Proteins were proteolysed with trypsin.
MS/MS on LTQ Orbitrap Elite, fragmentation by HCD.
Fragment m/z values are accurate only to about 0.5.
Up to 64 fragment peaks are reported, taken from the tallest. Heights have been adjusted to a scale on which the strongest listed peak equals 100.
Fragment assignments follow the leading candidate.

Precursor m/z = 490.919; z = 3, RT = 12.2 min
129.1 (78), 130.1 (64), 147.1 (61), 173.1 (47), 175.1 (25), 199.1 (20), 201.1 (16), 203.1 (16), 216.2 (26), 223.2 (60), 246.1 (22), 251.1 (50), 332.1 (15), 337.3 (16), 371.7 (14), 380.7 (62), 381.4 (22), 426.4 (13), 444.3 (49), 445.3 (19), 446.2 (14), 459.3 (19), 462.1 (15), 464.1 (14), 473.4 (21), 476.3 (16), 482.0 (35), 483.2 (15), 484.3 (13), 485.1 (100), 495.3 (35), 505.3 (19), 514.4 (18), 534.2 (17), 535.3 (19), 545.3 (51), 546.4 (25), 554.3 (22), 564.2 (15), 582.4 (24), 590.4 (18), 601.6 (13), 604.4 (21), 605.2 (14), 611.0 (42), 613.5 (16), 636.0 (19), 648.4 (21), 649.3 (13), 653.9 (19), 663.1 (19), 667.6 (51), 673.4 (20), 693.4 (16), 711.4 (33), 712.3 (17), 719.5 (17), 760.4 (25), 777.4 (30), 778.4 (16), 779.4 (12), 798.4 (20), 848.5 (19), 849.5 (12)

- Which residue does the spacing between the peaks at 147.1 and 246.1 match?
  For a gap of 99.0, the match is valine (V), with residue mass 99.1.

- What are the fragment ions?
  y1	147.1
y2	246.1
y4	444.3
y5	545.3
y6	673.4
y6 2+	337.3
y7	760.4
y7 2+	380.7
y11 2+	611.0
y12 2+	667.6
b2	251.1
b4	495.3
b5	582.4
b6	711.4
b7	798.4
b8 2+	464.1
b9 2+	514.4
b11 2+	613.5
b12 2+	663.1
y1-H2O	129.1
b5-H2O	564.2
a2	223.2
precursor-H2O 3+	485.1
b6 13C	712.3

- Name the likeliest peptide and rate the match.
  HIEDSESKTPTVK, very high, 99%

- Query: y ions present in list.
  y1, y2, y4, y5, y6, y7, y11 and y12.

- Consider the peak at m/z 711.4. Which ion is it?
  The ion b6 gives the peak at m/z 711.4; it corresponds to the first 6 residues (HIEDSE), charge 1+.

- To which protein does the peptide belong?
  AMP-dependent synthetase and ligase (Ccel_0494, B8I6I4, Ruminiclostridium cellulolyticum), residues 147 to 159.